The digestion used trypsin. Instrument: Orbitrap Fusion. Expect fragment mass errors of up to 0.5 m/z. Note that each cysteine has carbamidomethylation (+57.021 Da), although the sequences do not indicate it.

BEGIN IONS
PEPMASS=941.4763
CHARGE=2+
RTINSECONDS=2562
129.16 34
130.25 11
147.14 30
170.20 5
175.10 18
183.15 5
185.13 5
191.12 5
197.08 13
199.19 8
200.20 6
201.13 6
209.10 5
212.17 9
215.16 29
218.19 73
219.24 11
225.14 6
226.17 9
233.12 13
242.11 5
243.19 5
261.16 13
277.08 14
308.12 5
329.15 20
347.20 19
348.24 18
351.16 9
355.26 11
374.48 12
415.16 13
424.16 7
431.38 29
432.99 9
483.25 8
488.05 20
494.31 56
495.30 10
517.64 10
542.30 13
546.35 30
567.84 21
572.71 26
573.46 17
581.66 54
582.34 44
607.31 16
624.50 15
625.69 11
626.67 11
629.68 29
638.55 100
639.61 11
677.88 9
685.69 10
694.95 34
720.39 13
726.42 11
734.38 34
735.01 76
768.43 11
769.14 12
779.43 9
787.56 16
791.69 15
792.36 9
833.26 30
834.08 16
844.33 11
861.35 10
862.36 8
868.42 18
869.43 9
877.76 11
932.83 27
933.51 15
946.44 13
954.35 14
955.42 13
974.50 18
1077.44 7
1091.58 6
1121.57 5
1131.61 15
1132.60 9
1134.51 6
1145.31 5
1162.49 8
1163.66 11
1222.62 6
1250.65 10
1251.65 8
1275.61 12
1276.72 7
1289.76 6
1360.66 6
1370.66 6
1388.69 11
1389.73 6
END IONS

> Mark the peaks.
  147.14 y1 +K
  218.19 y2 +A
  347.20 y3 +E
  494.31 y4 +F
  607.31 y5 +I
  720.39 y6 +L
  734.38 y13²⁺
  415.16 b4
  954.35 b9
  1091.58 b10 +H
  1162.49 b11 +A
  581.66 b11²⁺
  1275.61 b12 +L
  638.55 b12²⁺
  1388.69 b13 +I
  694.95 b13²⁺
  833.26 b15²⁺ +FE
  129.16 y1-H2O
  329.15 y3-H2O
  225.14 b2-H2O
  215.16 a2
  1134.51 a11
  1360.66 a13
  932.83 precursor-H2O²⁺
  495.30 y4+i
  1276.72 b12+i
  1389.73 b13+i

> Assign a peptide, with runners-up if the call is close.
EIGDPNGRDHALIFEAK
How sure: 99%

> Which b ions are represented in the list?
b4, b9, b10, b11, b12, b13 and b15.

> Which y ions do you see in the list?
y1, y2, y3, y4, y5, y6 and y13.

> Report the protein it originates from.
NADH:flavin oxidoreductase/nadh oxidase (MSMEI_6426, I7GB82), residues 60 to 76.